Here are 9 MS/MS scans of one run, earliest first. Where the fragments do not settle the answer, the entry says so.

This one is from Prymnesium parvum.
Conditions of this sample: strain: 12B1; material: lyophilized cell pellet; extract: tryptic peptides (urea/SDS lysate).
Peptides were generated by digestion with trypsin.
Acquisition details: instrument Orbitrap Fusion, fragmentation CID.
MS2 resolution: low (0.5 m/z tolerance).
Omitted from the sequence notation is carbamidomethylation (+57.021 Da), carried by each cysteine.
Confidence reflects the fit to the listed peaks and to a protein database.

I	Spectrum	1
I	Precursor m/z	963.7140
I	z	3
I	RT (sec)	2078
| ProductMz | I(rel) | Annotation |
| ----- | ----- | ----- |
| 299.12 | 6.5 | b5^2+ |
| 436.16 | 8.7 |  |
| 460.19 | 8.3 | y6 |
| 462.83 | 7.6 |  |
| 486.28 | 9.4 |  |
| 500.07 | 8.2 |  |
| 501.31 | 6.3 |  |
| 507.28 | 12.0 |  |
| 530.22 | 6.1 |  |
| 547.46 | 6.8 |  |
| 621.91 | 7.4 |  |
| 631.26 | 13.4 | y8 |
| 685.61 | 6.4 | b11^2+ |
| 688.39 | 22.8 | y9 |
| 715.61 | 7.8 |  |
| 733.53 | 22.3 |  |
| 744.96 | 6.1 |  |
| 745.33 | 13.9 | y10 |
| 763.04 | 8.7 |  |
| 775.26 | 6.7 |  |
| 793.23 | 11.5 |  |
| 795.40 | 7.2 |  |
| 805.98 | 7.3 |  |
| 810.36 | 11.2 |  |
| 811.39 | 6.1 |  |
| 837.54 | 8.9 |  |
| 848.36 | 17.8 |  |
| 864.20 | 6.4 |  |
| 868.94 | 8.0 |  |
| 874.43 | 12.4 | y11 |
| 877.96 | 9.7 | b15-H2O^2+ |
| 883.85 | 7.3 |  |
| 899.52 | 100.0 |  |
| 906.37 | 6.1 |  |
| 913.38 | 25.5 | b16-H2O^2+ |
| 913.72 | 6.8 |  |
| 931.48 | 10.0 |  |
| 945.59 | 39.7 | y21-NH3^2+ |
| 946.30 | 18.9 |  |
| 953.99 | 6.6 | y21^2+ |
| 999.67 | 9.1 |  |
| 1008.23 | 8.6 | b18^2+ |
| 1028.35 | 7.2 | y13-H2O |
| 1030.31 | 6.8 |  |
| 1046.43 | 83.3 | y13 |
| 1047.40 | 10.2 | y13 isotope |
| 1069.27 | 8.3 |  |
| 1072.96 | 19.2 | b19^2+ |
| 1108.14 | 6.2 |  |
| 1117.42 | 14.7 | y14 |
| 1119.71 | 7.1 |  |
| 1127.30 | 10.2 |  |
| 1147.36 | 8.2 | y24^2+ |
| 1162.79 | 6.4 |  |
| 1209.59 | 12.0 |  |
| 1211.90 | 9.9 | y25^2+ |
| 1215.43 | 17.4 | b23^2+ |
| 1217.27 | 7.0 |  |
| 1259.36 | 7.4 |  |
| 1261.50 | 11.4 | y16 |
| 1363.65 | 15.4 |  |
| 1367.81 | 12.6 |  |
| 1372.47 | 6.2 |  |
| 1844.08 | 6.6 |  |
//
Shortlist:
* VHTEEEEEEEEEEGSAGDEGGGNGGGAAK, 0.90
Chemical formula: C112H169N33O57
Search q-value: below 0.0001
Source protein: Uncharacterized protein (AB1Y20_010412, A0AB34IP73)
Taxon: Prymnesium parvum
Observed mass: 2888.120 Da

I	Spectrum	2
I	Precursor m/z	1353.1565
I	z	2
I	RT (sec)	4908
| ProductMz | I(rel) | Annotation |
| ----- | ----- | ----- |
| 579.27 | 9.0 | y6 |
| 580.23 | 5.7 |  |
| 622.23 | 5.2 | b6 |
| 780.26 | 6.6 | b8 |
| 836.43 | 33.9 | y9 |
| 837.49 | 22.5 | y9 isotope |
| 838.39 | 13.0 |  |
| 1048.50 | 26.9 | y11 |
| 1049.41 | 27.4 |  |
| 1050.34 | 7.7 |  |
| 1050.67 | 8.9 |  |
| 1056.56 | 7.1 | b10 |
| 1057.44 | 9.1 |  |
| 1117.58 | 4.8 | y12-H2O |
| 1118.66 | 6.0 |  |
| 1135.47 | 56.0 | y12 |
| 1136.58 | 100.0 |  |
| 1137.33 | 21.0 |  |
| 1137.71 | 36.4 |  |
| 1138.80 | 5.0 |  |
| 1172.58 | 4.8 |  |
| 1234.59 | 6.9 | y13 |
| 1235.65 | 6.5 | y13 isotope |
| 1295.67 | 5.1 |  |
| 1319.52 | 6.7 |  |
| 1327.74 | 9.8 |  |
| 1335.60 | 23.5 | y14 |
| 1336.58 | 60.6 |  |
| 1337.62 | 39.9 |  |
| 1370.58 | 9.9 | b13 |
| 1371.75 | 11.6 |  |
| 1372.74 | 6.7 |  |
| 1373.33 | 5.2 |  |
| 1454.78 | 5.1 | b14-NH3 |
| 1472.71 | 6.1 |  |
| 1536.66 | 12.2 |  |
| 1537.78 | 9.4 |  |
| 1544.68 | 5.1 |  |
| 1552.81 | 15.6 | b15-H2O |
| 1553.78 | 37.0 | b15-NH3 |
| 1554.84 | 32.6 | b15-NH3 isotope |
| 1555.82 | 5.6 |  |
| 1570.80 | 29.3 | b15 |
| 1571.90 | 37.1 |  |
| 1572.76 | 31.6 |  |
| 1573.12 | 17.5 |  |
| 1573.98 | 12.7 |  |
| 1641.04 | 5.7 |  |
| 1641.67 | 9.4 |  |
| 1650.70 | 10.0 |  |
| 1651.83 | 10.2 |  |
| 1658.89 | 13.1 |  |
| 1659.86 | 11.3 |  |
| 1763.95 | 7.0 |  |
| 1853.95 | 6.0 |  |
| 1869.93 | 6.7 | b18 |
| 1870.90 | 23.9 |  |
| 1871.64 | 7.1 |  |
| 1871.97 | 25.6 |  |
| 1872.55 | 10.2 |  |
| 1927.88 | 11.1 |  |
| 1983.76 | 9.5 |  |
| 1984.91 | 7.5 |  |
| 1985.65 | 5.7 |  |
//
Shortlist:
* TNLVGHTGYLNTVTVSPDGSLCASGGK, 0.90
Chemical formula: C114H185N33O41S
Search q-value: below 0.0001
Source protein: Guanine nucleotide-binding protein subunit beta-like protein (AB1Y20_019284, A0AB34JS27)
Taxon: Prymnesium parvum
Observed mass: 2704.298 Da

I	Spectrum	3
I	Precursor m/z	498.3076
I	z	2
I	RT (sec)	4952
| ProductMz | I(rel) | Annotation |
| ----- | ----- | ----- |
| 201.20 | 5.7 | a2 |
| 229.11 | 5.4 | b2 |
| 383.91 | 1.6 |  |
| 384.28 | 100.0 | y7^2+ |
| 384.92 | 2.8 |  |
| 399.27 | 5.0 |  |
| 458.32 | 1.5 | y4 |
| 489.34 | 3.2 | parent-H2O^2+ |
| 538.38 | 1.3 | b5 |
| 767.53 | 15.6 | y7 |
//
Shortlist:
* DIPVLPITK, 0.90
Chemical formula: C47H82N10O13
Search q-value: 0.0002
Source protein: Uncharacterized protein (AB1Y20_019981, A0AB34JTT7)
Taxon: Prymnesium parvum
Observed mass: 994.601 Da

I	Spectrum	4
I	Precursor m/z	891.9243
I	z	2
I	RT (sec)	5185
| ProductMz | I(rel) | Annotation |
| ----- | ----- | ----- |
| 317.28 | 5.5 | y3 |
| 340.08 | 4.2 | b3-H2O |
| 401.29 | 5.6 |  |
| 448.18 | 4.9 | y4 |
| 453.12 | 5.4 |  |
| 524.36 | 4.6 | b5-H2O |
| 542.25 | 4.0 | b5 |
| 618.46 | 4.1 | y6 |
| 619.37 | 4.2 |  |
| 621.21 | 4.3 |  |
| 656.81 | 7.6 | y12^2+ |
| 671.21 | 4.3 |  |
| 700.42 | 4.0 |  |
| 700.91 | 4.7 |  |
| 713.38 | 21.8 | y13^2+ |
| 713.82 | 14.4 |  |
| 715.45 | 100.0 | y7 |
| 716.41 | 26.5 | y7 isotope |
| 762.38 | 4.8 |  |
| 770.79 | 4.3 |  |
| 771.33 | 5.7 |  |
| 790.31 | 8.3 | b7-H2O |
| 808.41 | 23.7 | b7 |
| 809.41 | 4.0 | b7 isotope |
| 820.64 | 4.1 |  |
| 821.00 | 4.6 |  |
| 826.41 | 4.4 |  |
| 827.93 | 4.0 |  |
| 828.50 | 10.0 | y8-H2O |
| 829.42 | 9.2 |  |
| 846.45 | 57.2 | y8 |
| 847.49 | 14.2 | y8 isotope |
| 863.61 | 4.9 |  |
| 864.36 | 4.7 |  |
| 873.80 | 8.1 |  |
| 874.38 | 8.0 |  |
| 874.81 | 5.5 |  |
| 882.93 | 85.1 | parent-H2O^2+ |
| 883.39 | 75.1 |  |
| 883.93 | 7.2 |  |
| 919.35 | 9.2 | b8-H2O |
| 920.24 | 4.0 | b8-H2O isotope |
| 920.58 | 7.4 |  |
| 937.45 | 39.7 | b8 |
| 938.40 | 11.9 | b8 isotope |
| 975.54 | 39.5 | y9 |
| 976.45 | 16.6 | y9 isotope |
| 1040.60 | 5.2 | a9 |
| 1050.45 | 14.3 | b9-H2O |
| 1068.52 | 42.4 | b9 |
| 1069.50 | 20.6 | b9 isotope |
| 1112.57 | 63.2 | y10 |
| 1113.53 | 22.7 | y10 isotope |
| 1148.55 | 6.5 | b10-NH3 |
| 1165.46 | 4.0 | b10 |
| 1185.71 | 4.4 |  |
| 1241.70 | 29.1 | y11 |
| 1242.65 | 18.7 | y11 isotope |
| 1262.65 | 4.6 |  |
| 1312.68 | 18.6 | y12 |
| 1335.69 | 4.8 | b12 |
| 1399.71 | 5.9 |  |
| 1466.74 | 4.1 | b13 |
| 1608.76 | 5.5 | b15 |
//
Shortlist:
* ELDLAEHEMPGLMAAR, 0.99
Chemical formula: C75H123N21O25S2
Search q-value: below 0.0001
Observed mass: 1781.834 Da

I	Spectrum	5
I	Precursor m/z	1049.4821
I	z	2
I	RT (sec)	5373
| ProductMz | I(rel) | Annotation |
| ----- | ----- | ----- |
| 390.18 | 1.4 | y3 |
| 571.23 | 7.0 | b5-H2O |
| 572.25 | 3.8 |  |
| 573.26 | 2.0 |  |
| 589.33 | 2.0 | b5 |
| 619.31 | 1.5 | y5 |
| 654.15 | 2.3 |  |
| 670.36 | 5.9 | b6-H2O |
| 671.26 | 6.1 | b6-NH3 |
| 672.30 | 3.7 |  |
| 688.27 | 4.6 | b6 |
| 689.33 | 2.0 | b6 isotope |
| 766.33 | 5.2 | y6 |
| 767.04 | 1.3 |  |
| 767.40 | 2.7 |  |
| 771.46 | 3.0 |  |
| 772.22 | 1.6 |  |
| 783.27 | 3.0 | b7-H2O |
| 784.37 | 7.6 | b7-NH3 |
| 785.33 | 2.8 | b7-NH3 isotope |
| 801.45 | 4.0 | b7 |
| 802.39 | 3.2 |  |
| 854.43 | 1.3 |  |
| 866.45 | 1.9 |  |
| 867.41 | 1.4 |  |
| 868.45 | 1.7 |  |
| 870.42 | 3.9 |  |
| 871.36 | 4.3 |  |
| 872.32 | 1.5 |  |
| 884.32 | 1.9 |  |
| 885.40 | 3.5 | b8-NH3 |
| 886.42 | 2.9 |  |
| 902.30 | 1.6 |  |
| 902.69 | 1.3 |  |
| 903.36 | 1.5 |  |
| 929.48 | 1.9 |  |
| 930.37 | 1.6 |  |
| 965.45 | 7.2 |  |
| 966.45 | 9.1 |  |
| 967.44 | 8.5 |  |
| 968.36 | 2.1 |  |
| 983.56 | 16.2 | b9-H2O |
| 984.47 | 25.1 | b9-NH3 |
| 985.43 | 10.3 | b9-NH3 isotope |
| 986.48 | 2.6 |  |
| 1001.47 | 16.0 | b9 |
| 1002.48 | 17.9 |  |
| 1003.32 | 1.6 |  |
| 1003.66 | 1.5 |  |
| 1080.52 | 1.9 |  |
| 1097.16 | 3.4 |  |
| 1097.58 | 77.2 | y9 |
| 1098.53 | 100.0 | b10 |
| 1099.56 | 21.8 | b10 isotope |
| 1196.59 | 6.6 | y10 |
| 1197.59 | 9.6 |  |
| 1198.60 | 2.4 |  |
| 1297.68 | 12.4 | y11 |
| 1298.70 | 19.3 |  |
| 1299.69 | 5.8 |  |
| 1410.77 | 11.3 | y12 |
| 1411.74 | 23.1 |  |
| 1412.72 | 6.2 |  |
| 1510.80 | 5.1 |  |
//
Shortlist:
* ECNNAVITVPAYFNDSQR, 0.99
Chemical formula: C89H136N26O31S
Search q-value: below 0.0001
Observed mass: 2096.950 Da

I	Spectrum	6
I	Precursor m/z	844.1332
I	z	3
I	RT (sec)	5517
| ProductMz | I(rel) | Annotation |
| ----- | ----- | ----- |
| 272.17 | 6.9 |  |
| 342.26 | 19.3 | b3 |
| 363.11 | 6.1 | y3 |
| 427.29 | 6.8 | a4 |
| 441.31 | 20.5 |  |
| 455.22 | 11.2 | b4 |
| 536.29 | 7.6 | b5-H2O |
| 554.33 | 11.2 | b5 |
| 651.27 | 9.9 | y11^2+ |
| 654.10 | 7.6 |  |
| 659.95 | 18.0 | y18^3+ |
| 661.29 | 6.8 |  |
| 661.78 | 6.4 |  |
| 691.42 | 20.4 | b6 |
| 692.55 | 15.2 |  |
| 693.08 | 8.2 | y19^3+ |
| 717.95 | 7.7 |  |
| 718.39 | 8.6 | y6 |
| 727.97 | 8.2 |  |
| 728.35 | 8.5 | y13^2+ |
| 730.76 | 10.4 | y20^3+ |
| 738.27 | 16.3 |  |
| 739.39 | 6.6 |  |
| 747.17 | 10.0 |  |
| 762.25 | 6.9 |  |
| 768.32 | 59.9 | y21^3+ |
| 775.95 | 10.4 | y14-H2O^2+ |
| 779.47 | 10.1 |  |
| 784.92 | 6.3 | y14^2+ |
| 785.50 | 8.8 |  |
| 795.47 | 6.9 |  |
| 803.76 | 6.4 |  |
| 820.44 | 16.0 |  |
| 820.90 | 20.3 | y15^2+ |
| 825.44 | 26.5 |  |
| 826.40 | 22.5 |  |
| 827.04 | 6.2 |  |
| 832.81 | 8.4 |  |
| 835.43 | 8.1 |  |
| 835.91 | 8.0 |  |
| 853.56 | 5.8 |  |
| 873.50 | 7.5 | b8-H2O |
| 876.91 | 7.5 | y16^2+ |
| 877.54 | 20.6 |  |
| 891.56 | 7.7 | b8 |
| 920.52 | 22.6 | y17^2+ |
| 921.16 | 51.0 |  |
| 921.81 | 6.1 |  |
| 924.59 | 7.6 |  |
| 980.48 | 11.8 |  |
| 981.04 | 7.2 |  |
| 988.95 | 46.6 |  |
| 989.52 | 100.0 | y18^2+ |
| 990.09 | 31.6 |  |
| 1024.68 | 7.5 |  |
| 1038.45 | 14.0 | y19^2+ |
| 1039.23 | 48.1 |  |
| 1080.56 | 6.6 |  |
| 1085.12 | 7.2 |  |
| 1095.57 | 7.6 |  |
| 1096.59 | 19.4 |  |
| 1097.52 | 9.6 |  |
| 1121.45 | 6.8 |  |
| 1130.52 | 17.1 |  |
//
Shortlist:
* IDILVHSLANGPEVTRPLLETSR, 0.99
Chemical formula: C111H188N32O35
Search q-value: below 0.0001
Source protein: Enoyl-[acyl-carrier-protein] reductase (NADH) (AB1Y20_005054, A0AB34J283)
Taxon: Prymnesium parvum
Observed mass: 2529.378 Da

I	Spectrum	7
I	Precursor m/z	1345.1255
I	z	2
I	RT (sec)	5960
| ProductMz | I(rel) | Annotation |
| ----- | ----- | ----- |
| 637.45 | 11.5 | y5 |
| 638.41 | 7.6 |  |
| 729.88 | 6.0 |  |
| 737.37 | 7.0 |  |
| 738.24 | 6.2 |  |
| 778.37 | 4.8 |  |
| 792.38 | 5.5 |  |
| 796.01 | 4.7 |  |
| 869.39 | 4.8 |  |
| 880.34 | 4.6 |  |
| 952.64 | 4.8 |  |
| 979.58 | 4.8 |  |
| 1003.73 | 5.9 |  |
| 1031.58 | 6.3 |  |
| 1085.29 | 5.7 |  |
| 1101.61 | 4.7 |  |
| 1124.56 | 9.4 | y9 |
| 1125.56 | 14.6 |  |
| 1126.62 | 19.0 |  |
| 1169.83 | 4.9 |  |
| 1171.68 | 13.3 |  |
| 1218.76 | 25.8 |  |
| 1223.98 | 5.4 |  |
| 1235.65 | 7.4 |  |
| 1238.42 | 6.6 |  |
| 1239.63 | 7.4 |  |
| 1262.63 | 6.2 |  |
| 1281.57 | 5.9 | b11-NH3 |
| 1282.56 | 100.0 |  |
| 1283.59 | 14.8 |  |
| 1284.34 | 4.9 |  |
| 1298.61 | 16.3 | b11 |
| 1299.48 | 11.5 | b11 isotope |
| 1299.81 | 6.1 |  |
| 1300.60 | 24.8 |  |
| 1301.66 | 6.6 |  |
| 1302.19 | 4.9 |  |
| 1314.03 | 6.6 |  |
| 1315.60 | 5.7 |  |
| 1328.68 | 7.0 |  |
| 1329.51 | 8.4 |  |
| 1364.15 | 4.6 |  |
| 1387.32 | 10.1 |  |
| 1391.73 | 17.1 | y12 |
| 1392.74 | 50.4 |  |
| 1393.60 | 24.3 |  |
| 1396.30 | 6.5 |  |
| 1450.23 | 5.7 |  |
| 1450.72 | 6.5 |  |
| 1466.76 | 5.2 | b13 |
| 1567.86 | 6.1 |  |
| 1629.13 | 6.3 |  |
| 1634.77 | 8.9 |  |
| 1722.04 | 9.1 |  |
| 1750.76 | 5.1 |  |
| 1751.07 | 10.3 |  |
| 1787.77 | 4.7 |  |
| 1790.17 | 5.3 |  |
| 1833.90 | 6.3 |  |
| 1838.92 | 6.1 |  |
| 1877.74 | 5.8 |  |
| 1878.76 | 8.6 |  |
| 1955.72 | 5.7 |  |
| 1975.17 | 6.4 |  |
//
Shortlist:
* SQVFSTYQDNQPAVM(+15.99)IQVFEGER, 0.60
Observed mass: 2688.236 Da

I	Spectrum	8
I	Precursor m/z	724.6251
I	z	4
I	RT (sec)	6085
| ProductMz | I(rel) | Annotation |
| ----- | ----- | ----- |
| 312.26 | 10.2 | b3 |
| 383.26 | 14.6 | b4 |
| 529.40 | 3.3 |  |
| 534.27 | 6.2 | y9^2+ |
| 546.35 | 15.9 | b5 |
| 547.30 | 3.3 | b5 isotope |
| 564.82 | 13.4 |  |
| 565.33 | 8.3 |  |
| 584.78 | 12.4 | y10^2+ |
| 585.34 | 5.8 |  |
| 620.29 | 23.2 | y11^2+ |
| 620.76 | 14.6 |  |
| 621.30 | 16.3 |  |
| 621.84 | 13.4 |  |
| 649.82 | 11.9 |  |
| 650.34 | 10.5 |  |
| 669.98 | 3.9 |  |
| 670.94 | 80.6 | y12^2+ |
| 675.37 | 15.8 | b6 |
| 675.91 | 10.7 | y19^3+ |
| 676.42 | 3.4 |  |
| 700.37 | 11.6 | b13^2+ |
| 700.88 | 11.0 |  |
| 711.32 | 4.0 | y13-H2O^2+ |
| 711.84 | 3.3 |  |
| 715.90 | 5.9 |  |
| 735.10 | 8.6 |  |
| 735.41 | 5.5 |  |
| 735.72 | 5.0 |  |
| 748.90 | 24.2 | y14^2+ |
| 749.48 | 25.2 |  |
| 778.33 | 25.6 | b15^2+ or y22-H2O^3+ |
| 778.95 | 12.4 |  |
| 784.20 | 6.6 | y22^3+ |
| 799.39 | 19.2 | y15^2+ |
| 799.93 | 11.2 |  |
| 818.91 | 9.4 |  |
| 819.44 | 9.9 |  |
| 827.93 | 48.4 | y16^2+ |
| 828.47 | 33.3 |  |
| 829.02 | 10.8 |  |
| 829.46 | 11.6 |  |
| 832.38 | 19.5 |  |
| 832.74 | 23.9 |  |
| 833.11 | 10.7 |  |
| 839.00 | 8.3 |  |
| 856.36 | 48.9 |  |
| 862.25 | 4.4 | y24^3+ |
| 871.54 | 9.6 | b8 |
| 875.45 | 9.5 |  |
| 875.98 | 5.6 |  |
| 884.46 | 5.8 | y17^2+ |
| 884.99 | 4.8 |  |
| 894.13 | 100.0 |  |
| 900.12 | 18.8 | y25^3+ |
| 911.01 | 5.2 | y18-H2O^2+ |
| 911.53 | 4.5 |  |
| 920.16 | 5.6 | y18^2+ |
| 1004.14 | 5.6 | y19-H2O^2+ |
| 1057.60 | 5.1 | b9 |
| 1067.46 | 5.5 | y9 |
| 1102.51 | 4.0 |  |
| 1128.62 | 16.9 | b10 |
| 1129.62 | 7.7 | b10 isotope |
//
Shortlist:
* VVIAYEPVWAIGTGVTATPEQAQETHK, 0.99
Chemical formula: C131H203N33O41
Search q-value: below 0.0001
Source protein: Triosephosphate isomerase (AB1Y20_020169, A0AB34JWJ5)
Taxon: Prymnesium parvum
Observed mass: 2894.471 Da

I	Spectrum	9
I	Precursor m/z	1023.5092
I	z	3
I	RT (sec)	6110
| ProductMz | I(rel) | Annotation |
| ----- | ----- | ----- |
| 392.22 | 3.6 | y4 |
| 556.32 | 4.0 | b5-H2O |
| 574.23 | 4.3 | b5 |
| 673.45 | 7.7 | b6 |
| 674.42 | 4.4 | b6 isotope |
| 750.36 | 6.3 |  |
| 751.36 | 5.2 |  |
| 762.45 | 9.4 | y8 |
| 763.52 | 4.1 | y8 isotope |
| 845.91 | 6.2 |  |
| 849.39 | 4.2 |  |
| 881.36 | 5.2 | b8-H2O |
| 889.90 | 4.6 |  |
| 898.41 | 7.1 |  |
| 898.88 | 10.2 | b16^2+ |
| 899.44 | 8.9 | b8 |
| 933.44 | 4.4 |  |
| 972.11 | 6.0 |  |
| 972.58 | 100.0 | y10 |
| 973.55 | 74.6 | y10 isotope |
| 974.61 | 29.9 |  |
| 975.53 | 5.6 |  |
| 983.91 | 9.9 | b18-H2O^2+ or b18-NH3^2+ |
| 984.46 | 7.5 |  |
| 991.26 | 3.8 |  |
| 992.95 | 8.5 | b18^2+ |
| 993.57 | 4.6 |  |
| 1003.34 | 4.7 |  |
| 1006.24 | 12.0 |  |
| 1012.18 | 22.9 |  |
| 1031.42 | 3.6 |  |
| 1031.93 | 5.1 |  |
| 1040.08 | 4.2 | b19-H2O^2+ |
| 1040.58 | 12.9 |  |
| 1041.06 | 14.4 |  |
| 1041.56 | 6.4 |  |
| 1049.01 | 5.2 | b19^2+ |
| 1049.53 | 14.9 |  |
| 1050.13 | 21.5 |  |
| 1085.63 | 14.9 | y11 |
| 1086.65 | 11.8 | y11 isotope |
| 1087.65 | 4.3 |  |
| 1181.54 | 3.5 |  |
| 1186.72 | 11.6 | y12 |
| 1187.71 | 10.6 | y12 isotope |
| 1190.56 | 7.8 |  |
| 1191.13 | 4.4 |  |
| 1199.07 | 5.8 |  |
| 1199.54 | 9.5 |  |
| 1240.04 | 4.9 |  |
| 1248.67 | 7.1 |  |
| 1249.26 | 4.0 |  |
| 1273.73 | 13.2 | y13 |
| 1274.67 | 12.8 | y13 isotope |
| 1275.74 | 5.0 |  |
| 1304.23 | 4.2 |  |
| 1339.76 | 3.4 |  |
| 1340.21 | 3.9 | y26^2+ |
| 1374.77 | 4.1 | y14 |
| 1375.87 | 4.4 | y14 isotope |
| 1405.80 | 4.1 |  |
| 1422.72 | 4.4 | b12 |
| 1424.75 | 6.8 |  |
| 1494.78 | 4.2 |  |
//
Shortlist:
* EMEAIVPEHCIIASNTSTLPIGEIASASK, 0.90
Chemical formula: C131H218N34O46S2
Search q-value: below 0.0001
Source protein: enoyl-CoA hydratase (AB1Y20_000089, A0AB34K5D5)
Taxon: Prymnesium parvum
Observed mass: 3067.506 Da